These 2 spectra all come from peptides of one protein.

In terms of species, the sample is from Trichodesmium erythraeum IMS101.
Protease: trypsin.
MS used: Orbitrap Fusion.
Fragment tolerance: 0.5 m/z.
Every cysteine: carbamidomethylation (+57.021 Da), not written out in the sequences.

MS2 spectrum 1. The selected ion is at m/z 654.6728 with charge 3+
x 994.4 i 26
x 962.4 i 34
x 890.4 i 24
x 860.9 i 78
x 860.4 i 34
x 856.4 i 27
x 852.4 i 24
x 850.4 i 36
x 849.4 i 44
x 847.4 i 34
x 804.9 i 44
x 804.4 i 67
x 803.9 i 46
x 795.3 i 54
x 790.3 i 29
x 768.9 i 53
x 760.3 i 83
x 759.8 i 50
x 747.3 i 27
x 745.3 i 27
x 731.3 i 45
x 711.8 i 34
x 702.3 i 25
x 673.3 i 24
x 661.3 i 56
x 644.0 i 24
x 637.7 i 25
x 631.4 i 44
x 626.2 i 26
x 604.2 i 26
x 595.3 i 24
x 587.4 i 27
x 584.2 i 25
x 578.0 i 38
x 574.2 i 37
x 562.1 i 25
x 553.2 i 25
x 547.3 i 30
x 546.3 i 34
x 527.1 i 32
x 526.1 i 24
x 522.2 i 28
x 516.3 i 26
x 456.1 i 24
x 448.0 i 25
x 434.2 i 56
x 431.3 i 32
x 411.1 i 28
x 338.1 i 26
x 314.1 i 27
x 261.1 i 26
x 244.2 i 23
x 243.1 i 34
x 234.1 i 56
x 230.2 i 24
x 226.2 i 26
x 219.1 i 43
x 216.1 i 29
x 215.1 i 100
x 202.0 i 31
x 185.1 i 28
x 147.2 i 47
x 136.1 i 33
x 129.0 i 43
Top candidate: ELLANDTDKDGDKLSISK - confident, 99%
Identified fragments: y1-H2O (129.0) | y1 (147.2) | a2 (215.1) | y2 (234.1) | b2 (243.1) | b3-H2O or y6^2 (338.1) | y4 (434.2) | y5 (547.3) | y16^3 (574.2) | y13-H2O^2 (702.3) | y13^2 (711.8) | y14^2 (768.9) | y7 (790.3) | y15^2 (804.4) | y8 (847.4) | b16-NH3^2 or b16-H2O^2 (856.4) | y16^2 (860.9) | y9 (962.4)

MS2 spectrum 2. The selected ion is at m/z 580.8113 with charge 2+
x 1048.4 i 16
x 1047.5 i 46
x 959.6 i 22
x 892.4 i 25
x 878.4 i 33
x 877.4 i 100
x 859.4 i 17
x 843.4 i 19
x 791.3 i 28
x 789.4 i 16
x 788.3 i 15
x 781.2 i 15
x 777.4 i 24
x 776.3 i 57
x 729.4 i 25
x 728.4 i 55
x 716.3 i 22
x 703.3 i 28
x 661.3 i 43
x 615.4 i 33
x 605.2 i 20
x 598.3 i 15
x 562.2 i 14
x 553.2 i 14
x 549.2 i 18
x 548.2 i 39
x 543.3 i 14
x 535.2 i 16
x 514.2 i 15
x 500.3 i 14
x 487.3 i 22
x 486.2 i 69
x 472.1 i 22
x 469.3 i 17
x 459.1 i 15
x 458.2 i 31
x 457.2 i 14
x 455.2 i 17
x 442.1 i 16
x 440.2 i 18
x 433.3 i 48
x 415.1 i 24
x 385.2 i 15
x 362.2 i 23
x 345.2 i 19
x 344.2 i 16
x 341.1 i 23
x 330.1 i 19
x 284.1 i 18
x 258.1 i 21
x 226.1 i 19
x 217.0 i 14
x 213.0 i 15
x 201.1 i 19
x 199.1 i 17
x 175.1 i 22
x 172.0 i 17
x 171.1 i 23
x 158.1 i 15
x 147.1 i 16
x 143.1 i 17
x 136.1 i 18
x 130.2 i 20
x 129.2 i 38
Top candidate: LGITDLDASQK - confident, 99%
Identified fragments: a2 (143.1) | y1 (147.1) | b2 (171.1) | y2-NH3 (258.1) | b3 (284.1) | y3-H2O (344.2) | y3-NH3 (345.2) | y3 (362.2) | b4 (385.2) | y4 (433.3) | b5 (500.3) | y5 (548.2) | y5 13C (549.2) | y6 (661.3) | b7 (728.4) | b7 13C (729.4) | y7 (776.3) | y7 13C (777.4) | y8-H2O (859.4) | y8 (877.4) | y8 13C (878.4) | y10 (1047.5) | y10 13C (1048.4)

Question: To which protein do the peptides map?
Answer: Integrin, beta chain-like (Tery_1890, Q114C8).

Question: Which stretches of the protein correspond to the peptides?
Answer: LGITDLDASQK (309-319), ELLANDTDKDGDKLSISK (365-382).

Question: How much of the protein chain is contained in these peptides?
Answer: The covered part amounts to 29 of 663 residues (4%).